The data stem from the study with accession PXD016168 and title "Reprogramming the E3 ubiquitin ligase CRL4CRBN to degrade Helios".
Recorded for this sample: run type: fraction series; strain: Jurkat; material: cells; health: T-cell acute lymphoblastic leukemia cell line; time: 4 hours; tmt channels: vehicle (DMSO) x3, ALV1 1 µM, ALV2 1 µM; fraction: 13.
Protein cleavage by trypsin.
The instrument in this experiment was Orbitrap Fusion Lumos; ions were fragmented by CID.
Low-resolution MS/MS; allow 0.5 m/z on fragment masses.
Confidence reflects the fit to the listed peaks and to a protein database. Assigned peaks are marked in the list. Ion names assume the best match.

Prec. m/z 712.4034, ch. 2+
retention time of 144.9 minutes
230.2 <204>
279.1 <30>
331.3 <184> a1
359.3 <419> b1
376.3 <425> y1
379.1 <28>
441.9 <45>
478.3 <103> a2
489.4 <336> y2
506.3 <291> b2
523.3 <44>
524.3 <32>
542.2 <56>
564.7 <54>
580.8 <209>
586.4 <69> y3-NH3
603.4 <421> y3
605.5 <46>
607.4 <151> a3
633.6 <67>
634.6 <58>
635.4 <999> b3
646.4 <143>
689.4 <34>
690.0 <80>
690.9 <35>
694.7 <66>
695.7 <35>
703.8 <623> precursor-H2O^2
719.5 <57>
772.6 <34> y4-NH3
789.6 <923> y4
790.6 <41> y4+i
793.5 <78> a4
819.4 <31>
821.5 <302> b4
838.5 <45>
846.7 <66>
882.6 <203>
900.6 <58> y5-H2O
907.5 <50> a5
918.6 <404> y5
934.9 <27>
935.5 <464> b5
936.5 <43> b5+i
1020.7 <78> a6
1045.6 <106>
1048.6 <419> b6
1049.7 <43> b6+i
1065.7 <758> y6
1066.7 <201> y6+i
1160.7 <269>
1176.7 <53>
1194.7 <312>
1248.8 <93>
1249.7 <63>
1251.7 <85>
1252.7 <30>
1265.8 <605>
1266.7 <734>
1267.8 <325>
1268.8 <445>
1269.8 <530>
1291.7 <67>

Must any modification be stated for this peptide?
Yes, report a TMT 6/10/11-plex tag on the N-terminus and a TMT 6/10/11-plex tag on K7.

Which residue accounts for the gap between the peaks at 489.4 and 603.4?
For a gap of 114.0, the match is asparagine (N), with residue mass 114.0.

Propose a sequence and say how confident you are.
(+229.16)-EFEWNLK(+229.16)
Chance of being right: 0.99
Could also be: n/a

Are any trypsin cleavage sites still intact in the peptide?
It has none.

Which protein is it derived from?
YTH domain-containing family protein 1 (YTHDF1, Q9BYJ9), residues 381 to 387.

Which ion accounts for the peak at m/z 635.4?
m/z 635.4: b3, the first 3 residues (EFE), charge 1+.